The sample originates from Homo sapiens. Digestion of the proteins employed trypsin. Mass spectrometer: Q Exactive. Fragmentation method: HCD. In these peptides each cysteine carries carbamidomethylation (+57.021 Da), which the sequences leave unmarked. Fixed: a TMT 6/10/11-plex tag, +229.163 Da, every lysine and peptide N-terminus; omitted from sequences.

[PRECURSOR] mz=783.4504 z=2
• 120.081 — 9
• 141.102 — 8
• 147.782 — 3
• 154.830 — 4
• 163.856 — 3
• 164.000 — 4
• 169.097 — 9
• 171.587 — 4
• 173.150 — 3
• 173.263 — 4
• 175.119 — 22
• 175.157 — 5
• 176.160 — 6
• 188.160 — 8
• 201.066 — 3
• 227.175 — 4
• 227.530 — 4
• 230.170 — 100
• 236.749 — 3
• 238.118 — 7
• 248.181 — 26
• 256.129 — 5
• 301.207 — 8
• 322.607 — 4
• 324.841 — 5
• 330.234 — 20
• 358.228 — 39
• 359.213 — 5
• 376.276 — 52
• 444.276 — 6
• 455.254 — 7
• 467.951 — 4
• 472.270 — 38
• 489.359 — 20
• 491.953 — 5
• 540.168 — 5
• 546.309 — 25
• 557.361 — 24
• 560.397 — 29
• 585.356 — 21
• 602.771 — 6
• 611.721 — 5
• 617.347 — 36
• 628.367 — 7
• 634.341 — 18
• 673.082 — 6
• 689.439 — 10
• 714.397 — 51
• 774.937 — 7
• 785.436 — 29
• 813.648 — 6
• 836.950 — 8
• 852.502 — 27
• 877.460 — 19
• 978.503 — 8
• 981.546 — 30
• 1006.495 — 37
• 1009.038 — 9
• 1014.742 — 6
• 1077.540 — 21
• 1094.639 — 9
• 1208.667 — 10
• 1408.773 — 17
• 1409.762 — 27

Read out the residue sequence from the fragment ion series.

The 2+ precursor ion, m/z 783.4504, has neutral mass 1564.886 Da.

We read the y series from the C-terminus, starting from water plus a proton (19.018):
y1 376.276: +357.258 = K(+229.16)
y2 489.359: +113.083 = L/I
y3 560.397: +71.038 = A
y4 689.439: +129.042 = E
y5 852.502: +163.063 = Y
y6 981.546: +129.044 = E
y8 1208.667: +227.121 = a gap consistent with A + R, or L/I + N, or Q + V
Last y ion to MH+: 357.23 = Q with the terminal +229.16

b series, reading in from the N-terminus, initial value a proton (1.007):
b1 358.228: +357.221 = Q with the terminal +229.16
b2 472.270: +114.042 = N
b3 585.356: +113.086 = L/I
b4 714.397: +129.041 = E
b5 877.460: +163.063 = Y
b6 1006.495: +129.035 = E
b7 1077.540: +71.045 = A
Delta (MH+ - H2O - last b): 470.34 = a gap consistent with K(+229.16) + L/I

Matched to QNIEYEALK, 1564.887 Da calc. Telling L from I takes more than these masses.

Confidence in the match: 99%
Ions assigned: 230.17 whole tag, 376.28 y1, 714.40 b4, 358.23 b1, 472.27 b2, 1006.50 b6, 981.55 y6, 560.40 y3, 852.50 y5, 557.36 a3, 1077.54 b7, 585.36 b3, 489.36 y2, 330.23 a1, 877.46 b5, 689.44 y4, 1208.67 y8, 978.50 a6, 774.94 precursor-NH3++, 444.28 a2